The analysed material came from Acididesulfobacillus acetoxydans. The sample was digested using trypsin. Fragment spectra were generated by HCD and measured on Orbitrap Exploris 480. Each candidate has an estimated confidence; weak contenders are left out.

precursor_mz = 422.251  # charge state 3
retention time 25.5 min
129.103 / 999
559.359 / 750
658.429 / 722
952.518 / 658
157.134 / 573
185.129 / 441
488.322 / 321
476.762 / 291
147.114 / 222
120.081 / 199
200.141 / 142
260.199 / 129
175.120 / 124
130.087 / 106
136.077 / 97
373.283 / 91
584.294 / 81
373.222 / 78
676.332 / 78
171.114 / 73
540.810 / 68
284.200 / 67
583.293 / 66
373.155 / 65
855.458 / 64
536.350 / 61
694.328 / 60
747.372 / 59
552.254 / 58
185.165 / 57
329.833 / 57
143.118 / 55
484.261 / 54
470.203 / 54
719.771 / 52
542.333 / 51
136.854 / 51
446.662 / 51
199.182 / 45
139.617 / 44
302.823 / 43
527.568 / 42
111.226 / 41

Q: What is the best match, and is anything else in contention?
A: IAKPGDFYLLK [99%]

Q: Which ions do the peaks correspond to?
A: 120.081 imm F, 129.103 y1-H2O, 130.087 y1-NH3, 136.077 imm Y, 147.114 y1, 157.134 a2, 185.129 b2, 200.141 int(AK), 260.199 y2, 373.283 y3, 476.762 y8++, 536.350 y4, 540.810 y9++, 855.458 y7, 952.518 y8

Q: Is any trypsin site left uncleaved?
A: Zero.

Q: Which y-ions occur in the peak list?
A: y1, y2, y3, y4, y7, y8 and y9.

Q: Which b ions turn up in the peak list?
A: b2.